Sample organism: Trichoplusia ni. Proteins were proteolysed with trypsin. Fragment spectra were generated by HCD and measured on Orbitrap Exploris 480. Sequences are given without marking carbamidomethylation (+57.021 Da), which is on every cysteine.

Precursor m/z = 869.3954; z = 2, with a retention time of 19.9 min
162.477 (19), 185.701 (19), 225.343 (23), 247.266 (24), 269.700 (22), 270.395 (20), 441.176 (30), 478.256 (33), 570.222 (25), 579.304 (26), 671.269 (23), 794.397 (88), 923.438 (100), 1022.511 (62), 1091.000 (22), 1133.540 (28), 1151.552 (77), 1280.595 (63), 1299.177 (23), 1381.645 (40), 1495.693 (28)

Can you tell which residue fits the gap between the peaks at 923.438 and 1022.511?
It works out to 99.073, which fits valine (V) (residue mass 99.068).

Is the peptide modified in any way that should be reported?
Modifications to report: none.

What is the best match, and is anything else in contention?
AGNNTEEVEGSATTETK
Probability: 0.99

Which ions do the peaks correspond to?
441.176 (b5-NH3), 478.256 (y4), 570.222 (b6-NH3), 579.304 (y5), 794.397 (y8), 923.438 (y9), 1022.511 (y10), 1133.540 (y11-H2O), 1151.552 (y11), 1280.595 (y12), 1381.645 (y13), 1495.693 (y14)